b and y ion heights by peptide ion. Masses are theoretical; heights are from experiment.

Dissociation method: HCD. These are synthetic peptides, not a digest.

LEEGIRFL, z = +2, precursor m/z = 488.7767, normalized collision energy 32
132.102 4 y1
243.134 28 b2
279.170 3 y2
435.271 11 y3
548.355 4 y4
605.377 42 y5
698.383 2 b6
734.420 100 y6
845.452 10 b7
863.462 42 y7

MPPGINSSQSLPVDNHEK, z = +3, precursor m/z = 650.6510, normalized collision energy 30
147.113 2 y1
229.101 9 b2
326.153 3 b3
413.214 5 y3
419.706 33 y7 2+
476.248 2 y8 2+
496.259 6 b5
527.257 10 y4
610.302 4 b6
642.284 10 y5
697.334 4 b7
741.353 9 y6
784.366 5 b8
838.405 100 y7
861.426 22 y16 2+
909.953 8 y17 2+
912.424 4 b9
951.489 4 y8
999.456 10 b10
1038.521 8 y9
1112.541 3 b11

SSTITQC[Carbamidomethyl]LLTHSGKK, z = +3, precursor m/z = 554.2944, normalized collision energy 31
147.113 11 y1
175.071 16 b2
275.208 2 y2
276.119 7 b3
329.188 2 y6 2+
332.229 3 y3
385.730 2 y7 2+
389.203 1 b4
419.261 9 y4
442.272 2 y8 2+
522.287 11 y9 2+
556.320 8 y5
586.316 10 y10 2+
636.840 100 y11 2+
657.368 17 y6
693.382 41 y12 2+
743.906 47 y13 2+
770.452 14 y7
787.422 6 y14 2+
883.536 8 y8
1043.567 13 y9
1171.625 2 y10
1272.673 3 y11

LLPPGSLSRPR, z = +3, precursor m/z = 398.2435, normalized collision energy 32
175.119 5 y1
227.175 4 b2
272.172 3 y2
358.214 1 y6 2+
386.725 7 y7 2+
435.251 100 y8 2+
483.778 31 y9 2+
515.305 1 y4
772.442 3 y7
869.495 5 y8

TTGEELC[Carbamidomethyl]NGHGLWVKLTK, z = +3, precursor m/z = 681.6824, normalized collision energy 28
147.113 6 y1
203.103 30 b2
248.160 6 y2
361.245 4 y3
389.167 3 b4
489.340 6 y4
518.209 3 b5
569.840 1 y10 2+
588.408 3 y5
626.862 4 y11 2+
706.877 17 y12 2+
763.419 16 y13 2+
774.487 4 y6
827.940 20 y14 2+
892.462 9 y15 2+
920.972 100 y16 2+
944.593 5 y8
971.496 9 y17 2+
1138.673 2 y10
1252.716 1 y11

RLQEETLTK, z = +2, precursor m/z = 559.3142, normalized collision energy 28
147.113 66 y1
248.160 100 y2
270.192 2 b2
328.672 3 b5 2+
361.245 12 y3
379.196 12 b6 2+
398.251 5 b3
435.738 2 b7 2+
462.292 22 y4
486.261 26 b8 2+
527.294 14 b4
591.335 7 y5
656.336 29 b5
720.377 2 y6
757.384 38 b6
848.436 1 y7
870.468 74 b7
961.520 3 y8
971.516 46 b8

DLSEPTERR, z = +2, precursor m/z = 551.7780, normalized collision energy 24
175.119 5 y1
229.118 4 b2
316.150 2 b3
329.685 21 y5 2+
331.220 18 y2
394.206 2 y6 2+
437.723 8 y7 2+
445.193 2 b4
494.265 100 y8 2+
658.363 6 y5
772.336 6 b7
928.437 3 b8

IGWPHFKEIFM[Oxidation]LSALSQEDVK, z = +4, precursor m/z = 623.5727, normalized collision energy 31
147.113 16 y1
171.113 9 b2
246.181 29 y2
353.174 7 y6 2+
357.192 9 b3
361.208 11 y3
409.716 4 y7 2+
468.237 7 b11 3+
490.251 20 y4
591.304 4 b5
618.309 24 y5
628.335 9 b10 2+
701.852 20 b11 2+
705.341 100 y6
712.366 4 y18 3+
738.372 7 b6
749.370 7 b19 3+
758.394 11 b12 2+
793.400 9 y20 3+
801.911 7 b13 2+
818.425 38 y7
837.429 16 b14 2+
889.463 33 y8
937.487 4 b16 2+
976.495 18 y9
995.510 2 b8
1089.579 4 y10
1108.594 4 b9

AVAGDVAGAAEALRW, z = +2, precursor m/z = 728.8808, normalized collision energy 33
171.113 66 b2
205.097 3 y1
242.150 18 b3
299.171 6 b4
361.198 12 y2
414.198 44 b5
474.282 6 y3
513.267 12 b6
545.319 18 y4
584.304 4 b7
641.325 2 b8
674.362 13 y5
712.362 1 b9
745.399 27 y6
816.436 14 y7
873.458 87 y8
944.495 100 y9
1043.563 27 y10
1158.590 11 y11
1215.612 23 y12
1286.649 27 y13

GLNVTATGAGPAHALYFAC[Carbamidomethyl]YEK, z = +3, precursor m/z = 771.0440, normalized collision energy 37
147.113 38 y1
171.113 73 b2
276.155 24 y2
285.156 100 b3
384.224 9 b4
439.219 35 y3
485.272 9 b5
556.309 5 b6
599.249 31 y4
651.303 11 y10 2+
670.286 24 y5
735.348 13 y12 2+
763.858 18 y13 2+
817.355 29 y6
827.888 14 y15 2+
878.412 12 y16 2+
913.930 10 y17 2+
964.454 11 y18 2+
980.418 27 y7
1093.502 21 y8
1164.539 33 y9
1301.598 12 y10
1469.688 6 y12
1526.710 6 y13

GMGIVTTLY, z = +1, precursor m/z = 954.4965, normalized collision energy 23
246.091 1 b3
295.165 6 y2
359.175 13 b4
396.213 3 y3
458.243 32 b5
497.261 23 y4
559.291 29 b6
596.329 14 y5
660.339 55 b7
766.435 3 y7
773.423 100 b8

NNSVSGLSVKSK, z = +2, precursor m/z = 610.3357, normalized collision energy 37
147.113 35 y1
229.093 87 b2
234.145 32 y2
316.125 29 b3
362.240 46 y3
403.243 2 y8 2+
461.308 15 y4
548.340 29 y5
661.424 7 y6
718.446 31 y7
805.478 100 y8
904.546 31 y9
991.578 44 y10

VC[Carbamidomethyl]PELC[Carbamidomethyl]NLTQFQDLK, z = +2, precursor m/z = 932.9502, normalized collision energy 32
147.113 17 y1
260.106 81 b2
260.197 30 y2
375.224 25 y3
503.282 23 y4
599.286 8 b5
633.811 2 y10 2+
650.351 45 y5
690.353 3 y11 2+
759.316 3 b6
778.409 27 y6
803.401 100 y13 2+
873.359 1 b7
879.457 74 y7
883.416 11 y14 2+
986.443 3 b8
992.541 24 y8
1106.584 37 y9
1215.550 1 b10
1266.615 53 y10
1379.699 32 y11
1508.741 6 y12
1605.794 40 y13

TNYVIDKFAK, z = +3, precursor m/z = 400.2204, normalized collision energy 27
147.113 15 y1
183.113 1 y3 2+
216.098 29 b2
218.150 9 y2
247.160 5 y4 2+
304.674 7 y5 2+
361.216 34 y6 2+
365.218 23 y3
379.161 8 b3
410.750 26 y7 2+
478.230 3 b4
491.256 2 b8 2+
492.282 41 y8 2+
493.313 21 y4
549.303 22 y9 2+
591.314 4 b5
608.340 49 y5
721.424 100 y6
820.493 36 y7
981.504 1 b8
983.556 2 y8